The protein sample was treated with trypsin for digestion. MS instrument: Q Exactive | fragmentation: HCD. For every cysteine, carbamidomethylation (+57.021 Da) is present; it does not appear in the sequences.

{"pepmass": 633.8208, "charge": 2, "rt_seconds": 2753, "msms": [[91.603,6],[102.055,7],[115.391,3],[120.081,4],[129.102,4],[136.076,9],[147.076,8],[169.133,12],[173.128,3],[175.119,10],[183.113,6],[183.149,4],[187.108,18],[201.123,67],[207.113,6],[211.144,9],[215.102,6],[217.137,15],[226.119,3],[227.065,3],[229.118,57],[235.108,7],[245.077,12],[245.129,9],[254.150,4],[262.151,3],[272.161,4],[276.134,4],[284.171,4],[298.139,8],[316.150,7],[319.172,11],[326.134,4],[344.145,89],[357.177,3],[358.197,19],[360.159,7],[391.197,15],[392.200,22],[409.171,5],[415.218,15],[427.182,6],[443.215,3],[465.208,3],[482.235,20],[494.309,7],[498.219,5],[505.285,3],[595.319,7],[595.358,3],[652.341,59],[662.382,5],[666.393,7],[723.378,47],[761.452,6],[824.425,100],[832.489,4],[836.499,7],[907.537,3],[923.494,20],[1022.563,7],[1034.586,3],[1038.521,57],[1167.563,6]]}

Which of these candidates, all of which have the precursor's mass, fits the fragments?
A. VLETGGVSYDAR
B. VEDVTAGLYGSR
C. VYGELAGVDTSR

Answer: B
The matched b and y ions number 2 for A, 14 for B and 3 for C.

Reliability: near certain, 99%
Labelled peaks: 102.055 immonium E | 136.076 immonium Y | 175.119 y1 | 187.108 int(DV-CO) | 201.123 a2 | 215.102 int(DV) | 227.065 int(ED-H2O) | 229.118 b2 | 245.077 int(ED) | 254.150 int(VTA-H2O) | 262.151 y2 | 272.161 int(VTA) | 316.150 a3 | 319.172 y3 | 326.134 b3-H2O | 344.145 b3 | 391.197 int(GLYG) | 415.218 a4 | 443.215 b4 | 465.208 y4-NH3 | 482.235 y4 | 595.319 y5 | 652.341 y6 | 723.378 y7 | 824.425 y8 | 923.494 y9 | 1038.521 y10 | 1167.563 y11